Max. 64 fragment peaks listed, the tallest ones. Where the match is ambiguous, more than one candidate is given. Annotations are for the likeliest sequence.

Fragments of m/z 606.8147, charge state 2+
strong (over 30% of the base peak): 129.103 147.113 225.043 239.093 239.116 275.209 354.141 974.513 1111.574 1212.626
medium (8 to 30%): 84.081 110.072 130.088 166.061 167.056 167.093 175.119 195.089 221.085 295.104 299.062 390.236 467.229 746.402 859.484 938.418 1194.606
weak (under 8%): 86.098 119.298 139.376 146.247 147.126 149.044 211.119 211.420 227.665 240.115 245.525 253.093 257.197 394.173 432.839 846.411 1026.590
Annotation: y1 +K = 147.113; y2 +K = 275.209; y3 +D = 390.236; y6 +LQD = 746.402; y7 +I = 859.484; y8 +D = 974.513; y9 +H = 1111.574; b2 +TH = 239.116; b3 +D = 354.141; b4 +I = 467.229; b8 = 938.418; y1-H2O = 129.103; y1-NH3 = 130.088; y2-H2O = 257.197; a2 = 211.119; p = 1212.626; int(HD) = 253.093; immonium K-NH3 = 84.081; immonium L/I = 86.098; immonium H = 110.072
Assignment: THDILQDDKK
P(correct): 0.99
PTMs: none | Calculated mass: 1211.6146 Da | Precursor mass error: +0.2 ppm | Matched intensity: 67% | Cleavages seen: 7 of 9 | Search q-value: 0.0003 | Protein match: Dimethylsulfoxide reductase subunit A (dmsA, A0A7H8UIQ9) | Protein positions: 496-505

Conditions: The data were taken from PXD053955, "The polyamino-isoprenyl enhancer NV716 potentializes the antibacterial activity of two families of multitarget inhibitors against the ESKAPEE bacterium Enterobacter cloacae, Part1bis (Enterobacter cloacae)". In terms of species, the sample is from Enterobacter cloacae. The enzyme used for digestion was trypsin. The peptides were measured on Q Exactive Plus. Charge deconvolution was applied to those fragments whose charge was readable.